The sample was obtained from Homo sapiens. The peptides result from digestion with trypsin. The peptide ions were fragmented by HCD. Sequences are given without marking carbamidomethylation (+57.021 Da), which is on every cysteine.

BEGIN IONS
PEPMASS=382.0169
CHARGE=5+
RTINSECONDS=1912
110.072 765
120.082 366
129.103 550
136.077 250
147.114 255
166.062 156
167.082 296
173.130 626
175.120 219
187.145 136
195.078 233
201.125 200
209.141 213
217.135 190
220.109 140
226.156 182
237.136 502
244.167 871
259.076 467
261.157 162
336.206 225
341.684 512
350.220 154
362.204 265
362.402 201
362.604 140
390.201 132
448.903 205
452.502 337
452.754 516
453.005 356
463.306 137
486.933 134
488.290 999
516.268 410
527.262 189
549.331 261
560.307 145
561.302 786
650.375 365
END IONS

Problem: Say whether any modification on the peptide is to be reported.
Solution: No, none.

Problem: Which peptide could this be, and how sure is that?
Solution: VHVILHFKNKYHENK
Match confidence: confident, 99%

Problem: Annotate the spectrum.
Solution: 110.072 = immonium H | 129.103 = y1-H2O | 237.136 = b2 | 120.082 = immonium F | 362.204 = y14^5 | 147.114 = y1 | 136.077 = immonium Y | 336.206 = b3 | 209.141 = a2 | 448.903 = y10^3 | 362.402 = y14^5 M+1 | 527.262 = y4 | 261.157 = y2 | 350.220 = b6^2 | 362.604 = y14^5 M+2 | 463.306 = internal HVIL | 390.201 = y3